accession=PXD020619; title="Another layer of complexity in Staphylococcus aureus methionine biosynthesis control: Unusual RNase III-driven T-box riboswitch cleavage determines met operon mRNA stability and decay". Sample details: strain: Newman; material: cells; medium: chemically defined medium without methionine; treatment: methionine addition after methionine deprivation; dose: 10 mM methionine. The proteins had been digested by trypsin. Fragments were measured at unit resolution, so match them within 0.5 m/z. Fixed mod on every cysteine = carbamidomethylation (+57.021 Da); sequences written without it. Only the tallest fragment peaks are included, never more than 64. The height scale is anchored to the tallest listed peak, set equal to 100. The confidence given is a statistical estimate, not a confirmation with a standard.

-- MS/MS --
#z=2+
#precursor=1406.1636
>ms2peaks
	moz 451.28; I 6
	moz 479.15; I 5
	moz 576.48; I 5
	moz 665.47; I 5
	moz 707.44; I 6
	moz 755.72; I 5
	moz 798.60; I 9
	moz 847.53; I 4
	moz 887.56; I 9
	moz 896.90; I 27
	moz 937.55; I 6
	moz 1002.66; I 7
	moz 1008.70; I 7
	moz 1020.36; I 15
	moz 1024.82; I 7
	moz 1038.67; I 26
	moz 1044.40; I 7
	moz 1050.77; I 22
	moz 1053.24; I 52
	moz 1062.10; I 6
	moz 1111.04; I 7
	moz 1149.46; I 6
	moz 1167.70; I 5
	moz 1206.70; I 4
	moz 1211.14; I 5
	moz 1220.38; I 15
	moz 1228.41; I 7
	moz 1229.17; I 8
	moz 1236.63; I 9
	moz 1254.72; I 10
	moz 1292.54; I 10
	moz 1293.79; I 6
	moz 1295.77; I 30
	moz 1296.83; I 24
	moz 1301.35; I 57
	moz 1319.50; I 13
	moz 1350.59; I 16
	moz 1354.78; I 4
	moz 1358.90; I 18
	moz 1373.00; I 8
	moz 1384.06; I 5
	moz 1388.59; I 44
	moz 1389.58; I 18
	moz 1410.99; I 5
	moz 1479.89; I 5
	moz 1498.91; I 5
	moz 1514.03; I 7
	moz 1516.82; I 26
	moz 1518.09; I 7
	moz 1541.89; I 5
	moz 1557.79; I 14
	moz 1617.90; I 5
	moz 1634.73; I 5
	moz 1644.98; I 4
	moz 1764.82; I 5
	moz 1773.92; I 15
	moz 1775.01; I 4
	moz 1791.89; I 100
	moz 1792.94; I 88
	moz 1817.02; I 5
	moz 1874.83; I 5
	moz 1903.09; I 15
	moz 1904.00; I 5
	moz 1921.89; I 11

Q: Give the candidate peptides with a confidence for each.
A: LPYAFDALEPHFDKETMEIHHDR (confidence 0.99)

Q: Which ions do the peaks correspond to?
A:
1791.89	y14
1792.94	y14 13C
1301.35	y21^2
1053.24	y17^2
1295.77	y10
896.90	y14^2
1516.82	b13
1038.67	y8
1296.83	y10 13C
1773.92	b15
1557.79	y12
1319.50	b22^2
1254.72	b11
1236.63	b11-H2O
887.56	b15^2 or y14-H2O^2
1008.70	y16-H2O^2
1002.66	b9-H2O
707.44	b6
937.55	y7
1498.91	b13-H2O
1167.70	y9
1874.83	b16
1644.98	b14
1775.01	b15 13C

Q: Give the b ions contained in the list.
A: b6, b11, b13, b14, b15, b16 and b22.

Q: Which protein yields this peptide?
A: Superoxide dismutase [Mn/Fe] 1 (sodA, P0A0J1), residues 8 to 30.

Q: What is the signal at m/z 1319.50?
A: You are looking at b22^2 at m/z 1319.50, which corresponds to the first 22 residues (LPYAFDALEPHFDKETMEIHHD), charge 2+.

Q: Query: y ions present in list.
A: y7, y8, y9, y10, y12, y14, y17 and y21.